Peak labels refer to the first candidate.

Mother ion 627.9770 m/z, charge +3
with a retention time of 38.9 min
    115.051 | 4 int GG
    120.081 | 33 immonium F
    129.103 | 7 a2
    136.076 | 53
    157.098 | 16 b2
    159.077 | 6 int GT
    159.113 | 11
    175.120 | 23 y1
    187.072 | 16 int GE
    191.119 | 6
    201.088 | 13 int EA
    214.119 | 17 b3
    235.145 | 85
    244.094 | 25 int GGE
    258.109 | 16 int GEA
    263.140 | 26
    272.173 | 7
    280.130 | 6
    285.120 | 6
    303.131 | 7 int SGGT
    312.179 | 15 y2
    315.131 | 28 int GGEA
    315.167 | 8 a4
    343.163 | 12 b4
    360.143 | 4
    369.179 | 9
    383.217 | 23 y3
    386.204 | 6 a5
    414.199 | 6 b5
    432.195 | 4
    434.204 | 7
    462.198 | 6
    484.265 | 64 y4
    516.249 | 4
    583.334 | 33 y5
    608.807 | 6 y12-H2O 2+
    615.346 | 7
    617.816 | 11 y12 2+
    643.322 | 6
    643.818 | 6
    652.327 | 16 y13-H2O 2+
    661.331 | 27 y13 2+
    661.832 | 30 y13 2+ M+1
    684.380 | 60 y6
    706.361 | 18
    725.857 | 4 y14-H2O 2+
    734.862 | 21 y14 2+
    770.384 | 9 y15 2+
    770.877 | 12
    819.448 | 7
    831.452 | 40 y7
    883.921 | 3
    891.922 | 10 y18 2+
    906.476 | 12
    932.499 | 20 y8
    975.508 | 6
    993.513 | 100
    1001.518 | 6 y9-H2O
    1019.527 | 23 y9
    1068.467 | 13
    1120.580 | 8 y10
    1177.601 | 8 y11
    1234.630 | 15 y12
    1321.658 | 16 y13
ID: VGGEAFSGGTSTFTVTAHR (99%)
PTMs: none | Elemental formula: C81H124N24O28 | Calculated mass: 1880.9017 Da | Error: +4.0 ppm | Explained intensity: 63% | Observed mass: 1880.909 Da

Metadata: The sample under study is from Homo sapiens. Acquired with HCD fragmentation.